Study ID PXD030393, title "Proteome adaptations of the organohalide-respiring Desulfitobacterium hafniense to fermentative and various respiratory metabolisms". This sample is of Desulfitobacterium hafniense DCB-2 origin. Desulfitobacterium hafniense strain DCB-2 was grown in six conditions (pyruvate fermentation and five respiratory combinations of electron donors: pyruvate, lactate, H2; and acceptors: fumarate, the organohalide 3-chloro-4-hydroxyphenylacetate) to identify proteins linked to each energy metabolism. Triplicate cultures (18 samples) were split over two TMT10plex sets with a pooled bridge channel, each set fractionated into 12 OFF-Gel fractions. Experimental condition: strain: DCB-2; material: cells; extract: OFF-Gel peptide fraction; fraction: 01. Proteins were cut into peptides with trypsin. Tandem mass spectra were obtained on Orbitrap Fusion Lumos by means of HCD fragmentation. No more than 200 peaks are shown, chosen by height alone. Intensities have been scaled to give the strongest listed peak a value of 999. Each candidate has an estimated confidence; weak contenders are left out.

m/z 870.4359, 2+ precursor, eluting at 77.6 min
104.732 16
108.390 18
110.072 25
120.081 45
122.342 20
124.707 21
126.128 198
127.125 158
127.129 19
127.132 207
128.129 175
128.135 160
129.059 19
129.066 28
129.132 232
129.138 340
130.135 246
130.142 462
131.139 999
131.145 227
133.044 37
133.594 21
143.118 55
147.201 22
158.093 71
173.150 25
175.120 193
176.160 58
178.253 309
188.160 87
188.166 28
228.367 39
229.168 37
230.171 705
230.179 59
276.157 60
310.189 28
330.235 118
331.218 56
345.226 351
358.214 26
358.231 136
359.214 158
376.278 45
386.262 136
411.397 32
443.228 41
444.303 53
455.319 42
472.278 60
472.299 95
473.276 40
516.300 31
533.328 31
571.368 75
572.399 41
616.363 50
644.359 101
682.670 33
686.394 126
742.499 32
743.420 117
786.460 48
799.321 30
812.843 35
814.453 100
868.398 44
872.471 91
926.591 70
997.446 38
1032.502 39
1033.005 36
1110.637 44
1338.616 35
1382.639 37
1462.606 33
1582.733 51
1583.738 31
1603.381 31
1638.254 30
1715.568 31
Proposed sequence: [TMT6plex]-QTGQVEC[Carbamidomethyl]FTDGLR - 0.99
Modified residues: a TMT 6/10/11-plex tag on the N-terminus and carbamidomethylation on C7; Chemical formula: C70[13C]4H119N20[15N]O25S; Error: +3.5 ppm; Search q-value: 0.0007; Taxon: Desulfitobacterium hafniense; Residues the ladder does not order: T2-G3, F8-D10, G11-L12
Matched peaks:
120.081 imm F
126.128 tag reporter
127.125 tag reporter
127.129 tag reporter
127.132 tag reporter
128.129 tag reporter
128.135 tag reporter
129.132 tag reporter
129.138 tag reporter
130.135 tag reporter
130.142 tag reporter
131.139 tag reporter
131.145 tag reporter
133.044 imm C(cam)
158.093 y1-NH3
175.120 y1
230.171 whole tag
330.235 a1
345.226 y3
358.231 b1
443.228 y4-NH3
516.300 b3
616.363 a4
644.359 b4
868.398 y7
872.471 b6
997.446 y8
1032.502 b7
1382.639 y12